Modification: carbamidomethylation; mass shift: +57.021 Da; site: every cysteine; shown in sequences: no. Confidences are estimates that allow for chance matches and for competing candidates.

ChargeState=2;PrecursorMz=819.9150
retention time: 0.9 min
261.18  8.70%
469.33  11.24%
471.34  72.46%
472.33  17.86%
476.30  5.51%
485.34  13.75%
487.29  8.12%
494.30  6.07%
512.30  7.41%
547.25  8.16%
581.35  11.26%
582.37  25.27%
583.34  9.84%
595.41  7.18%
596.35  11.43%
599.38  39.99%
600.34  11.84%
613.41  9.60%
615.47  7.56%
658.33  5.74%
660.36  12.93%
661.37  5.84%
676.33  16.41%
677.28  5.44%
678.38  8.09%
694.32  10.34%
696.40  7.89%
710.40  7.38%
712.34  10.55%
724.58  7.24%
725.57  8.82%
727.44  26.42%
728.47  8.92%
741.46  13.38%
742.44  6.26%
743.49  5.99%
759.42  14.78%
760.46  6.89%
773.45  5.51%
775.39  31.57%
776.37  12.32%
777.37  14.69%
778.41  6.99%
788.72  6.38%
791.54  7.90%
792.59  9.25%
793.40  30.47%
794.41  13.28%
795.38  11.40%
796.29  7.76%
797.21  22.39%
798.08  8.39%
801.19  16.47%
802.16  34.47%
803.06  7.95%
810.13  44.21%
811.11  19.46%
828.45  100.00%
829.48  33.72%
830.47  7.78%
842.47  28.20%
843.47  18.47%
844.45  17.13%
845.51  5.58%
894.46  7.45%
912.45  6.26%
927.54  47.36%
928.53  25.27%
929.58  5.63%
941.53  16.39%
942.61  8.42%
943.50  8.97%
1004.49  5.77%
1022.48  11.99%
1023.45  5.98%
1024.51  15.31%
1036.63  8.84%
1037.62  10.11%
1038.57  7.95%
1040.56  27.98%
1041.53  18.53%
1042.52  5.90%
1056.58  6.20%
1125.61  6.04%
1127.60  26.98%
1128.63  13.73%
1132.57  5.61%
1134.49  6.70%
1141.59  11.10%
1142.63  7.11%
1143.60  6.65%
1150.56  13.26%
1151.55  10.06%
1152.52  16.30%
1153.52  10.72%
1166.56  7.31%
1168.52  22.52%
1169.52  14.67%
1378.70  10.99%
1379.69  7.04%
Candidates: not identified
Observed mass: 1637.815 Da

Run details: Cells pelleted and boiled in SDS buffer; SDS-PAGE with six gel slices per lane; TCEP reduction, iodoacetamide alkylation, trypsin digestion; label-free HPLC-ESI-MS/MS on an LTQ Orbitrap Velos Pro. Protease for the digest: trypsin. Tandem mass spectra were obtained on LTQ Orbitrap Velos. Fragment masses are of low resolution, good to about 0.5 m/z.